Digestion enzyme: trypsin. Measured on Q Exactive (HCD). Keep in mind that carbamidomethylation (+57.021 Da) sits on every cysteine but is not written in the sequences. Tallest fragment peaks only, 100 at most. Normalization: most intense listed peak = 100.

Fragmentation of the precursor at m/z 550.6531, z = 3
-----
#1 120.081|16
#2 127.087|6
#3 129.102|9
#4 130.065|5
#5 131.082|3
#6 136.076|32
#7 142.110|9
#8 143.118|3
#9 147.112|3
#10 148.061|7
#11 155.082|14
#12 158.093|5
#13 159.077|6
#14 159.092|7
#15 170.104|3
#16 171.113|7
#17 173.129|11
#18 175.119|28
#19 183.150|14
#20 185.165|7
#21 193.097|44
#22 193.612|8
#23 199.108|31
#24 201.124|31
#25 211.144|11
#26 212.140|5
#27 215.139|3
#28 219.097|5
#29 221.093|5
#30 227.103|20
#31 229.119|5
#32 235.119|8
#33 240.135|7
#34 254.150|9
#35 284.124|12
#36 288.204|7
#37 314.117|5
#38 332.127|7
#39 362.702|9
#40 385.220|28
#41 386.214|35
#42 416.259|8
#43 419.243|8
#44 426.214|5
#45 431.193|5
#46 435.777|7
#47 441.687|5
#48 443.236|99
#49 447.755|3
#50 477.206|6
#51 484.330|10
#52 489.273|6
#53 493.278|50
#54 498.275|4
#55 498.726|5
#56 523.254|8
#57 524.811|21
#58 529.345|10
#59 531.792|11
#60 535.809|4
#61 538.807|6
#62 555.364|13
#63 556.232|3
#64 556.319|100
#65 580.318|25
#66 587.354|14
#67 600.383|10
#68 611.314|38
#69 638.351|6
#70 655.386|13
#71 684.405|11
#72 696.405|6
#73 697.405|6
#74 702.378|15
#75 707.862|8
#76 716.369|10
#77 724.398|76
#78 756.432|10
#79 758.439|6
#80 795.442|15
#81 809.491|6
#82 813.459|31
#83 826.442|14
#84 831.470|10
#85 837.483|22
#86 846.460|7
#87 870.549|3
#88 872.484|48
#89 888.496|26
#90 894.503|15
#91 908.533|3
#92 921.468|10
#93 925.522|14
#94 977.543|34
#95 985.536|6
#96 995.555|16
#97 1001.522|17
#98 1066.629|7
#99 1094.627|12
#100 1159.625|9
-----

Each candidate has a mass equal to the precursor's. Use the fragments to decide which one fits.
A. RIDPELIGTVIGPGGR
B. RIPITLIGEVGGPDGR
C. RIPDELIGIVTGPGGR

A - RIDPELIGTVIGPGGR.

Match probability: 0.99
Peak labels:
ion	m/z
b2-NH3²⁺	127.087
internal GT-CO	131.082
internal IG-CO	143.118
internal GP	155.082
y1-NH3	158.093
internal GT	159.077
internal IG	171.113
internal TV-CO	173.129
y1	175.119
y4²⁺	193.612
internal PE-CO	199.108
internal TV	201.124
internal PE	227.103
internal ID	229.119
b6²⁺	362.702
b3	385.220
y4	386.214
b7²⁺	419.243
y5-NH3	426.214
y5	443.236
b8²⁺	447.755
b9-H2O²⁺	489.273
b9²⁺	498.275
b10-H2O²⁺	538.807
y6	556.319
b5	611.314
y7	655.386
a6	696.405
b6	724.398
y8	756.432
y9-H2O	795.442
a7	809.491
y9	813.459
b7	837.483
b8	894.503
y10-H2O	908.533
b9-H2O	977.543
b9	995.555
a10	1066.629
b10	1094.627